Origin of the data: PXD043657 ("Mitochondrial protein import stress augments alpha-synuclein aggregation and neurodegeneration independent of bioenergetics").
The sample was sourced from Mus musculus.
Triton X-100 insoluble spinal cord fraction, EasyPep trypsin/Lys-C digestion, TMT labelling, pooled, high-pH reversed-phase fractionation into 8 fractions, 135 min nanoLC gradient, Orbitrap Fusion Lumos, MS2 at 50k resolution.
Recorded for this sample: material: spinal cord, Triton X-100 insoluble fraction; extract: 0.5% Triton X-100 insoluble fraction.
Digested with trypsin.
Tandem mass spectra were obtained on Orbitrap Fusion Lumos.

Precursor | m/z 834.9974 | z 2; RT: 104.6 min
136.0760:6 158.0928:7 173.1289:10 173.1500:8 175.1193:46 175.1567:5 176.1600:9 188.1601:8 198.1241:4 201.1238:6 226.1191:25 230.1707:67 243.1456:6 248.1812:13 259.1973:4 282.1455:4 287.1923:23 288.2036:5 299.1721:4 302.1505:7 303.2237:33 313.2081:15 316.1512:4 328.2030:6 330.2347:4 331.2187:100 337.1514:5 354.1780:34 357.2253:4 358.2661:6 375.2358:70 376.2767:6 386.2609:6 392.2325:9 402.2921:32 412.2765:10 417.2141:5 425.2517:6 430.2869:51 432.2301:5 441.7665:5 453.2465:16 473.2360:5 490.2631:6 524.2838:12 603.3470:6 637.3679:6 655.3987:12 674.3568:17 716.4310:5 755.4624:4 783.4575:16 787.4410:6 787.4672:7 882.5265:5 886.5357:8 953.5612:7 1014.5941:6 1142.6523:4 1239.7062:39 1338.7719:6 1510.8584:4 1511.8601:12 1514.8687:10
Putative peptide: [TMT6plex]-TVPQQVALLDSLR
P(correct): 99%
Mods: a TMT 6/10/11-plex tag on the N-terminus
Calculated mass: 1667.9773 Da
Precursor mass error: +1.8 ppm
Backbone bonds with an ion: 12 of 12
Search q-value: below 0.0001
Organism: Mus musculus
Neutral mass: 1667.980 Da
Residues the ladder does not order: none
Matched peaks:
* 158.0928 = y1-17
* 173.1289 = int. SL-28
* 175.1193 = y1
* 198.1241 = int. PQ-28
* 201.1238 = int. SL
* 226.1191 = int. PQ
* 230.1707 = whole tag
* 288.2036 = y2
* 299.1721 = int. QVA
* 303.2237 = a1
* 316.1512 = int. LDS
* 331.2187 = b1
* 354.1780 = int. PQQ
* 357.2253 = y3-18
* 375.2358 = y3
* 402.2921 = a2
* 412.2765 = b2-18
* 430.2869 = b2
* 453.2465 = int. VPQQ
* 473.2360 = y4-17
* 490.2631 = y4
* 524.2838 = int. PQQVA
* 603.3470 = y5
* 637.3679 = int. PQQVAL
* 655.3987 = b4
* 716.4310 = y6
* 755.4624 = a5
* 783.4575 = b5
* 787.4672 = y7
* 882.5265 = b6
* 886.5357 = y8
* 953.5612 = b7
* 1014.5941 = y9
* 1142.6523 = y10
* 1239.7062 = y11
* 1338.7719 = y12